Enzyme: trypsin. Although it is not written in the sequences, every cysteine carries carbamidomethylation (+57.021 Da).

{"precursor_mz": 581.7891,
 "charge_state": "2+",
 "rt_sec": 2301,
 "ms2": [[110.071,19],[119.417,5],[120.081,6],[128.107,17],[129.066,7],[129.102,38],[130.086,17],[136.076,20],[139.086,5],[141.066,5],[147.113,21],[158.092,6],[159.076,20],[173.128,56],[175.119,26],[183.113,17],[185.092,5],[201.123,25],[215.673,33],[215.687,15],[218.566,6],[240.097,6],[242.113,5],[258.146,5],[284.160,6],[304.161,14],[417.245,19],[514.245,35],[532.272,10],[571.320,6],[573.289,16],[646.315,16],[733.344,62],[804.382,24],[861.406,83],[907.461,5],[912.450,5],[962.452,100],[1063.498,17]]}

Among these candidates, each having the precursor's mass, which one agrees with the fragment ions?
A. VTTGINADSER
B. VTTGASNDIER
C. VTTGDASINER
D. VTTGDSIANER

The answer is B, VTTGASNDIER.

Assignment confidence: near certain
Peak labels: 962.452 = y9, 861.406 = y8, 733.344 = y6, 173.128 = a2, 175.119 = y1, 201.123 = b2, 804.382 = y7, 159.076 = internal TG, 417.245 = y3, 1063.498 = y10, 183.113 = b2-H2O, 646.315 = y5, 304.161 = y2, 532.272 = y4, 129.066 = internal GA, 158.092 = y1-NH3, 284.160 = b3-H2O, 141.066 = internal TG-H2O